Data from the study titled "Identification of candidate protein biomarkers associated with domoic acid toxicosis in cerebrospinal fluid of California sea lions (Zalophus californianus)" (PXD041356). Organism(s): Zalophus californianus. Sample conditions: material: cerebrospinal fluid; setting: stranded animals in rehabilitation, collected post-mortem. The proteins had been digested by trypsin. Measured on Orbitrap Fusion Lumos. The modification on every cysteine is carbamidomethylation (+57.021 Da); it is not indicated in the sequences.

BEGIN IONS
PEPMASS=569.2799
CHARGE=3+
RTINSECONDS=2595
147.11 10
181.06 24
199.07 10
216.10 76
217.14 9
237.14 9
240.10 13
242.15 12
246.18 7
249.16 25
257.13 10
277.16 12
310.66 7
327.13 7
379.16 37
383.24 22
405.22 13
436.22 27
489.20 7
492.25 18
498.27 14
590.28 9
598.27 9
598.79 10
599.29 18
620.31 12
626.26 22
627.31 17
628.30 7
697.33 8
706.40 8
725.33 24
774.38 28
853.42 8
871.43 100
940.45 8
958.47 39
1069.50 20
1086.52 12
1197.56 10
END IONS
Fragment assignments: 147.11 -> y1, 246.18 -> y2, 383.24 -> y3, 498.27 -> y4, 627.31 -> y5, 774.38 -> y6, 871.43 -> y7, 436.22 -> y7^2, 958.47 -> y8, 1086.52 -> y9, 216.10 -> b2, 379.16 -> b3, 492.25 -> b4, 620.31 -> b5, 853.42 -> y7-18, 1069.50 -> y9-17, 1197.56 -> y10-17, 598.79 -> y10-18^2, 599.29 -> y10-17^2, 199.07 -> b2-17, 237.14 -> internal HV, 242.15 -> internal LQ, 249.16 -> internal YL-28, 257.13 -> internal QQ, 277.16 -> internal YL, 405.22 -> internal QYL, 489.20 -> internal PFED, 626.26 -> internal PFEDH, 725.33 -> internal PFEDHV
Proposed peptides:
  SQYLQQSPFEDHVK - confident
Chemical formula: C76H112N20O25; Theoretical neutral mass: 1704.8107 Da; Precursor mass error: +4.2 ppm; Share of listed intensity explained: 85%; Bond coverage: 12 of 13; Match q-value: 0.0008; From protein: Albumin (ALB, A0A6J2DJK1); Residues: 52-65; Cleavage: one end was not made by the enzyme; Residues whose order the peaks leave open: S1-Q2